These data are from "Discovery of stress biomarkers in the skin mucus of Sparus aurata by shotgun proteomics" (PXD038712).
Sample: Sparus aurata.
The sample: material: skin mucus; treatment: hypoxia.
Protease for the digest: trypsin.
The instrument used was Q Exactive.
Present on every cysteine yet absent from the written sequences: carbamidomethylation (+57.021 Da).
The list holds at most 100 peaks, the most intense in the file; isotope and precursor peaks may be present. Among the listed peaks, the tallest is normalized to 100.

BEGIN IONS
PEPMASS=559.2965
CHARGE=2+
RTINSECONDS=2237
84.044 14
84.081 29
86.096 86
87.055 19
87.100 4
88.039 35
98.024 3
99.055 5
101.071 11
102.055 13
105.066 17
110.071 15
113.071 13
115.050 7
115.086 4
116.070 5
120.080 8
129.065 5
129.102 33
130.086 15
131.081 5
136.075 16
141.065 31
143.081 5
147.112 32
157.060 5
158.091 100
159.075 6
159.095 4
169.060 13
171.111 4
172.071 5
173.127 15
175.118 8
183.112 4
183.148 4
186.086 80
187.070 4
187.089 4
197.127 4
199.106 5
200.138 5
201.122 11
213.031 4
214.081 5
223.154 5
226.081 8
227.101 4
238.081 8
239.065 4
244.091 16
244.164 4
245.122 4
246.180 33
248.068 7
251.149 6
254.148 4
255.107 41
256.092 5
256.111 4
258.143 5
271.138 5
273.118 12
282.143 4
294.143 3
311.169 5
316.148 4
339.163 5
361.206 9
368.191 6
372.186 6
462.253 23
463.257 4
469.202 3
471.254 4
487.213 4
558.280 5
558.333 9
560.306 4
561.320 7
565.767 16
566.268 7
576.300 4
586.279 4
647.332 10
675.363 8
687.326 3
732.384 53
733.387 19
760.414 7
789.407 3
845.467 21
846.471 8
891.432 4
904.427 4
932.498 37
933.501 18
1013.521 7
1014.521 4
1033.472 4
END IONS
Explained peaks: 147.112 y1; 246.180 y2; 361.206 y3; 462.253 y4; 561.320 y5; 675.363 y6; 732.384 y7; 845.467 y8; 932.498 y9; 186.086 b2; 273.118 b3; 129.102 y1-H2O; 130.086 y1-NH3; 169.060 b2-NH3; 255.107 b3-H2O; 256.092 b3-NH3; 368.191 b4-H2O; 87.055 a1; 158.091 a2; 245.122 a3; 131.081 int(AS-CO); 141.065 int(AS-H2O); 159.075 int(AS); 171.111 int(LG); 172.071 int(GN); 173.127 int(SL-CO); 183.112 int(SL-H2O); 201.122 int(SL); 258.143 int(SLG); 271.138 int(GNV); 316.148 int(VTD); 372.186 int(SLGN); 84.081 imm K-NH3; 86.096 imm L/I; 88.039 imm D; 87.100 imm L/I M+1; 159.095 a2 M+1; 187.089 b2 M+1; 256.111 b3-H2O M+1; 463.257 y4 M+1; 733.387 y7 M+1; 846.471 y8 M+1; 933.501 y9 M+1
Putative peptide: NASLGNVTDVK (0.99)
Mods: none | Formula: C46H80N14O18 | Calculated monoisotopic mass: 1116.5775 Da | Precursor mass error: +0.8 ppm | Matched intensity: 70%